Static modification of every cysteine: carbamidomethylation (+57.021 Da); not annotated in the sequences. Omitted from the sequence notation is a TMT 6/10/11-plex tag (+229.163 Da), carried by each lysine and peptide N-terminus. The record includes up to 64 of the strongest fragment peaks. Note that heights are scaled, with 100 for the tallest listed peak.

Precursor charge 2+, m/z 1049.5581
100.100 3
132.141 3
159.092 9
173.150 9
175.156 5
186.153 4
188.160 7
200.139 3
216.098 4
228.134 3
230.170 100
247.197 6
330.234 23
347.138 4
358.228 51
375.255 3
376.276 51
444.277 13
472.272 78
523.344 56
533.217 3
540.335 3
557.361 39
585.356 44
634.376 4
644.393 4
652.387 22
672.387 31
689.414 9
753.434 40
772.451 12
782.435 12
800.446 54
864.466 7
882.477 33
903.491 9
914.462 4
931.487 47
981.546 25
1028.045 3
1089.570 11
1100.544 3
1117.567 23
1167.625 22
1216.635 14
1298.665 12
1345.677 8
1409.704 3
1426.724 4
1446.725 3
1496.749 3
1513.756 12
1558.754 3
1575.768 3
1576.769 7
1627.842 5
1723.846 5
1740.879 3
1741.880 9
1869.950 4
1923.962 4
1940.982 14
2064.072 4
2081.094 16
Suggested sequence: QNISQMWVETEFK (prob. 0.99)
Calculated monoisotopic mass: 2097.0971 Da; Mass error: +2.2 ppm; Matched intensity: 88%; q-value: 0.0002; Measured neutral mass: 2097.102 Da; Stretches of unproven order: none
Marked peaks:
376.28	y1
523.34	y2
652.39	y3
753.43	y4
882.48	y5
981.55	y6
1167.63	y7
1298.67	y8
1426.72	y9
1513.76	y10
1740.88	y12
358.23	b1
472.27	b2
585.36	b3
672.39	b4
800.45	b5
931.49	b6
1117.57	b7
1216.64	b8
1345.68	b9
1446.73	b10
1575.77	b11
634.38	y3-H2O
864.47	y5-H2O
1409.70	y9-NH3
1723.85	y12-NH3
782.44	b5-H2O
914.46	b6-NH3
1100.54	b7-NH3
1558.75	b11-NH3
330.23	a1
444.28	a2
557.36	a3
644.39	a4
772.45	a5
903.49	a6
1089.57	a7
200.14	int NI-CO
216.10	int SQ
228.13	int NI
347.14	int SQM
533.22	int SQMW
159.09	Imm-W
230.17	tag ion

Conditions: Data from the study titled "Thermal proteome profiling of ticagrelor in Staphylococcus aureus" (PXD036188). Biological source: Staphylococcus aureus. Sample details: tmt mix: ticagrelor doses and temperatures (2D thermal proteome profiling). Enzymatic digestion was performed using trypsin. MS used: Q Exactive.